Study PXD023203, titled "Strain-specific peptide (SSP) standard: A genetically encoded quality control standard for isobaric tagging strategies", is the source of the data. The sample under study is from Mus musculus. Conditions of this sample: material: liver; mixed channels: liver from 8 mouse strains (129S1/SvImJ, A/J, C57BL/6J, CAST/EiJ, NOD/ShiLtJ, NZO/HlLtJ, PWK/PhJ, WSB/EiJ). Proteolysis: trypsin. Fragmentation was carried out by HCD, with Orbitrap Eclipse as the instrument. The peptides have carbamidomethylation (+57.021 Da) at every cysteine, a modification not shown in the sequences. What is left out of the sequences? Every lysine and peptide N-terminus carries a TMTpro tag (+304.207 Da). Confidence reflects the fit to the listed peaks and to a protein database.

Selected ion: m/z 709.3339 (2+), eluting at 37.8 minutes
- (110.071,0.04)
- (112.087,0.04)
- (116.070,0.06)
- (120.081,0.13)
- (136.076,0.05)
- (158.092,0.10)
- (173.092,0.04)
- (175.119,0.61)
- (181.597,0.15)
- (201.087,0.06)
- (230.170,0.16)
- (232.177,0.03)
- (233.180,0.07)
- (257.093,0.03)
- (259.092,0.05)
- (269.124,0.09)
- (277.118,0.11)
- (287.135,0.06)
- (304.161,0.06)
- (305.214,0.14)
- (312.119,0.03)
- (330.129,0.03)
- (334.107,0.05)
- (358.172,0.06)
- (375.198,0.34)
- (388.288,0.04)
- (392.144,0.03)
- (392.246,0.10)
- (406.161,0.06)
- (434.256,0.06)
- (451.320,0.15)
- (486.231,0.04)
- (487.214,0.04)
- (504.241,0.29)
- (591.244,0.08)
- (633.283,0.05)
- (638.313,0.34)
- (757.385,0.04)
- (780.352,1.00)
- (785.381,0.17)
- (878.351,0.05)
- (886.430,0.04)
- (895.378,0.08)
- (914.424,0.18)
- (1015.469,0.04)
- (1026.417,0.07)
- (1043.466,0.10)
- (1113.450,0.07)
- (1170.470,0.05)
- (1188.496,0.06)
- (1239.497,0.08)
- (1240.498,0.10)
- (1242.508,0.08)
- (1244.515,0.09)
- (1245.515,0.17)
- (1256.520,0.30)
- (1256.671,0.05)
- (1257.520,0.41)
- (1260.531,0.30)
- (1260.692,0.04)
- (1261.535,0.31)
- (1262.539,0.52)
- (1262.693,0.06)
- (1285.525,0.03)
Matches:
#1 SMDFEEAER	confident, 99%
PTMs: only the fixed ones | Monoisotopic mass: 1416.6516 Da | Source protein: Thioredoxin-like protein 1 (Txnl1, Q8CDN6) | Observed mass: 1416.653 Da
Identified fragments: y6 780.352, y1 175.119, y3 375.198, b3 638.313, y4 504.241, b5 914.424, b4 785.381, tag ion 305.214, immonium F 120.081, internal FE 277.118, b1 392.246, b6 1043.466, y1-NH3 158.092, y7 895.378, y8 1026.417, y2 304.161, internal EA 201.087, y3-NH3 358.172, y2-NH3 287.135, internal FEE 406.161, y5 633.283, y7-NH3 878.351, internal EE 259.092, a4 757.385, internal EA-CO 173.092, immonium R-NH3 112.087, a6 1015.469, a5 886.430, y4-H2O 486.231, y4-NH3 487.214, internal EEA-H2O 312.119, internal EEA 330.129, internal DFE 392.144